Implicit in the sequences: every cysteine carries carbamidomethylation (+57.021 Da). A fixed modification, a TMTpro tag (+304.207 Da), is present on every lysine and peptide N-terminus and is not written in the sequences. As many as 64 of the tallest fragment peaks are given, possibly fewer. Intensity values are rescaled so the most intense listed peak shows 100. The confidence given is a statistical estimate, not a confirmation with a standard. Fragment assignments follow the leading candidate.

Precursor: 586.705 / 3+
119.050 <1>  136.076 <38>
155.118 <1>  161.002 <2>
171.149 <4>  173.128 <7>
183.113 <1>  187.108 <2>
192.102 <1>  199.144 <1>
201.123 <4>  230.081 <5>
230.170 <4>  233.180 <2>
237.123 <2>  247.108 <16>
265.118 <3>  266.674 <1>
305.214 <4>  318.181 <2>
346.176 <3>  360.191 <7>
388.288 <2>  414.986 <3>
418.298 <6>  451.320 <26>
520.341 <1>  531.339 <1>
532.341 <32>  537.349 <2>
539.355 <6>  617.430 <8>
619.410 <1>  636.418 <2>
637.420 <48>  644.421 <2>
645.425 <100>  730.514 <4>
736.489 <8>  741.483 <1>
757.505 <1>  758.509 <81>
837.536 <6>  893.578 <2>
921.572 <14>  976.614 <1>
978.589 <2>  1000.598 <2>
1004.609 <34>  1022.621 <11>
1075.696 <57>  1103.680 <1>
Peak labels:
b3: 645.425
b4: 758.509
y3: 637.420
Imm-Y: 136.076
b6-H2O: 1004.609
b2: 532.341
y1: 451.320
int YT-H2O: 247.108
b5: 921.572
b6: 1022.621
y4: 736.489
a3: 617.430
int TV-CO: 173.128
b1: 418.298
y5: 837.536
int TV: 201.123
a4: 730.514
int VV-CO: 171.149
tag ion: 305.214
int YT: 265.118
y6: 1000.598
int YT-CO: 237.123
a5: 893.578
int VS: 187.108
y3-H2O: 619.410
b7-H2O: 1103.680
y2-H2O: 520.341
b4-NH3: 741.483
int TV-H2O: 183.113
int VV: 199.144
Likeliest peptide: LNLLYTVVSK (confident, 99%)
Calculated mass: 1757.0948 Da
Bond coverage: 8 of 9
Observed mass: 1757.093 Da
Residues the ladder does not order: V8-S9

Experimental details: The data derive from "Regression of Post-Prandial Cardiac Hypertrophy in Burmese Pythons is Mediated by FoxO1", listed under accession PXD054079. Sample source (organism): Python bivittatus. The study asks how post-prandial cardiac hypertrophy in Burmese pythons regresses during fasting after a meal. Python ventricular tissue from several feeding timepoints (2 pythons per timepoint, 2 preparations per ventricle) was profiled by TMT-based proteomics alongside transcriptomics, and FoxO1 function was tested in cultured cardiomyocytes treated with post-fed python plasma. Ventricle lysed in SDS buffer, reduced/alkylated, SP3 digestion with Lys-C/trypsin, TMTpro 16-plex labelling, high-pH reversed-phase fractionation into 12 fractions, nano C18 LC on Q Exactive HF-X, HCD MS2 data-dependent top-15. Digestion of the proteins employed trypsin. The instrument in this experiment was Q Exactive HF-X. Where isotope peaks gave a fragment's charge, it was converted to its singly charged m/z.